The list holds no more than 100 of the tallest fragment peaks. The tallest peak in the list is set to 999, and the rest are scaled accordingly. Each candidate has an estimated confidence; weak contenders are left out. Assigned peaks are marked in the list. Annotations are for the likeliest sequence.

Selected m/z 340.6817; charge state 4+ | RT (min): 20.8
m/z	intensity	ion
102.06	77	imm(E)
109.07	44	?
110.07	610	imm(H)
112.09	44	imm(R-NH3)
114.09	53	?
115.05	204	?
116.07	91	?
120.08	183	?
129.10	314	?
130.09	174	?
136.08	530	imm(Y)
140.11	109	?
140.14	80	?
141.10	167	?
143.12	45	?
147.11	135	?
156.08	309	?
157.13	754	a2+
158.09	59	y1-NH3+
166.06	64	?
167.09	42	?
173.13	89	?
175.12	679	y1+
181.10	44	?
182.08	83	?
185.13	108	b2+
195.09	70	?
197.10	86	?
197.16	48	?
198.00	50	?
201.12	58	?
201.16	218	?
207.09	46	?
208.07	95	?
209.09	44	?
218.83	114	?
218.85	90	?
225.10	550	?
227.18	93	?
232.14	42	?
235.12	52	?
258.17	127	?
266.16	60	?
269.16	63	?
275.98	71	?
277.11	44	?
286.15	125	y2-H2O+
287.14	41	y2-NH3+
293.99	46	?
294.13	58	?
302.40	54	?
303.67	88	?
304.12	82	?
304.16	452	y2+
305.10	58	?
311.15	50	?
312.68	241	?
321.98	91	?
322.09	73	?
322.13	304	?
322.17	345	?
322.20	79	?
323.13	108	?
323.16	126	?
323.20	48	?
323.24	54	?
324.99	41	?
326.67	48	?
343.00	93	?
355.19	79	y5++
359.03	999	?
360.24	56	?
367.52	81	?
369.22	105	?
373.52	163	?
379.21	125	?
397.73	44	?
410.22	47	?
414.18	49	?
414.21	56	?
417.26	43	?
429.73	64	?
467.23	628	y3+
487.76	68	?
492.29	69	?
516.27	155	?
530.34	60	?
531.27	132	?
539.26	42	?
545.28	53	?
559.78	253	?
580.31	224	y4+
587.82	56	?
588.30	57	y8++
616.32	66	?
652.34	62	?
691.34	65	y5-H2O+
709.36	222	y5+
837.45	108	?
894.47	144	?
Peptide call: ALSHK(+114.04)ELYER (0.99)
Mods: a diglycine remnant of ubiquitin on K5; Theoretical neutral mass: 1358.6943 Da; Mass error: +2.5 ppm; Explained intensity: 34%; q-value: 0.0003; Protein match: Ribosomal biogenesis protein LAS1L (LAS1L, Q9Y4W2); Species: Homo sapiens; Stretches of unproven order: A1-L2, S3-K5

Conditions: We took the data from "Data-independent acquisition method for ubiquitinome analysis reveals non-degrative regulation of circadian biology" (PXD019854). The biological material was derived from Homo sapiens. The sample: strain: U2OS; material: cells; treatment: MG132 (proteasome inhibitor); dose: 10 µM; time: 4 h; medium: DMEM with 10% fetal bovine serum; extract: diGly (K-ε-GG) antibody enrichment; fraction: pool P2. Protein digestion was performed with trypsin. Precursors were fragmented using HCD; instrument: Q Exactive.